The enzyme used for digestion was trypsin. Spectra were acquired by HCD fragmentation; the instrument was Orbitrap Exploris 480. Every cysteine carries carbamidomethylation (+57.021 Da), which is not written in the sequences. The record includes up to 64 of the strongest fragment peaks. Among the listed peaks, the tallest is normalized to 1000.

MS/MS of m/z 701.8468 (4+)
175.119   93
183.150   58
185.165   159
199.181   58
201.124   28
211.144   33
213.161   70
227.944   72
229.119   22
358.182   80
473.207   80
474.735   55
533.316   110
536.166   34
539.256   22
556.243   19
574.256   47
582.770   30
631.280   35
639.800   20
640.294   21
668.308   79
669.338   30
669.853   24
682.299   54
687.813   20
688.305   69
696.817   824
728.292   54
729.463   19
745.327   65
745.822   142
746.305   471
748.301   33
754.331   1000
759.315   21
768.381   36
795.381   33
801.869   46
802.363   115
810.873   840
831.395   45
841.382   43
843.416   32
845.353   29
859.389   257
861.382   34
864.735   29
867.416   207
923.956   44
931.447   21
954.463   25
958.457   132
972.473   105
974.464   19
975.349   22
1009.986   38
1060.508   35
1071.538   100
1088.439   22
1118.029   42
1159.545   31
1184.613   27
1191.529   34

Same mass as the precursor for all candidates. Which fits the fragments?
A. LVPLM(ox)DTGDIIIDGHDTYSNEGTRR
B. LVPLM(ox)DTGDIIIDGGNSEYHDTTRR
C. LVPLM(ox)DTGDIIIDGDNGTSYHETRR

B fits best. Matching the b and y ions to the spectrum gives 17 for A, 22 for B and 18 for C.

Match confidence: firm, 99%
Labelled peaks: y1 175.119; internal PL-28 183.150; a2 185.165; internal DI-28 201.124; internal PL 211.144; b2 213.161; internal DI 229.119; internal PLM(ox) 358.182; internal PLM(ox)D 473.207; y7^2+ 474.735; y4 533.316; y8^2+ 539.256; y9-17^2+ 574.256; y9^2+ 582.770; y10-17^2+ 631.280; y10^2+ 639.800; y11^2+ 668.308; y12-18^2+ 687.813; y12-17^2+ 688.305; y12^2+ 696.817; y13-18^2+ 745.327; y13-17^2+ 745.822; y13^2+ 754.331; y14-18^2+ 801.869; y14-17^2+ 802.363; y14^2+ 810.873; b8 843.416; y23^3+ 864.735; y15^2+ 867.416; y16^2+ 923.956; y7-17 931.447; b9 958.457; y17-18^2+ 972.473; y18^2+ 1009.986; y19^2+ 1060.508; b10 1071.538; y20^2+ 1118.029; y21-64^2+ 1159.545; b11 1184.613; y21^2+ 1191.529